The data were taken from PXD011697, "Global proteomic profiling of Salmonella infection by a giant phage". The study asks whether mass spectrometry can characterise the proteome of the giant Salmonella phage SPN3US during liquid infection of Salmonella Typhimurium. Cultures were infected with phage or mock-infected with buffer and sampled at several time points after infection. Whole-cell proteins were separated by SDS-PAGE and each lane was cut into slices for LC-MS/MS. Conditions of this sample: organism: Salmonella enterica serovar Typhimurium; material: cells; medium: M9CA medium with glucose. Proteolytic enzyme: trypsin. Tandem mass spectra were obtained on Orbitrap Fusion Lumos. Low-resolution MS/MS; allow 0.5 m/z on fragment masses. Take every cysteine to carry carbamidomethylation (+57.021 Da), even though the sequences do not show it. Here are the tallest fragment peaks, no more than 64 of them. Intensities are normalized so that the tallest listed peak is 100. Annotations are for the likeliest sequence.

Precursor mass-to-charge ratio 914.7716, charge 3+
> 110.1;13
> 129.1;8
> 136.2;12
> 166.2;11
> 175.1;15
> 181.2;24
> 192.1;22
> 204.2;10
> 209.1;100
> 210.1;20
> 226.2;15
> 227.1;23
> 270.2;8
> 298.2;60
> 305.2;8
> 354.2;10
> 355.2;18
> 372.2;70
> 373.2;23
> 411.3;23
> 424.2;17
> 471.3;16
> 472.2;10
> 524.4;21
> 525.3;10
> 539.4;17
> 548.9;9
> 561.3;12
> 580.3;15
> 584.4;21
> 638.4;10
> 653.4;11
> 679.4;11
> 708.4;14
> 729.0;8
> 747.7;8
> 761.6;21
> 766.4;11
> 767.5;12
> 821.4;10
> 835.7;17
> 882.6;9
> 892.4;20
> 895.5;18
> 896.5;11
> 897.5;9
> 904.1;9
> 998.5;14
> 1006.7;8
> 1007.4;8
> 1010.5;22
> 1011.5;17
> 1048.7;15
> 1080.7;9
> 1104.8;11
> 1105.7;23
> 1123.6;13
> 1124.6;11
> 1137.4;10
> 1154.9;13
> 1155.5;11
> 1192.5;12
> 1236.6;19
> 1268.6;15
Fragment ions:
- y1 +R, 175.1
- y4 +TTF, 524.4
- y5 +E, 653.4
- y6 +L, 766.4
- y7 +E, 895.5
- y8 +D, 1010.5
- y9 +I, 1123.6
- y17^2+, 1006.7
- b2 +AH, 209.1
- b3 +Y, 372.2
- b4 +V, 471.3
- b5 +L, 584.4
- y2-NH3, 305.2
- b3-H2O, 354.2
- a2, 181.2
- imm H, 110.1
- imm Y, 136.2
- b3 iso1, 373.2
- y4 iso1, 525.3
- y7 iso1, 896.5
- y8 iso1, 1011.5
- y9 iso1, 1124.6
Peptide call: AHYVLM(ox)NVEAPQEVIDELETTFR plus a sodium ion in place of a proton (+21.982 Da), site not determined
Match probability: 90%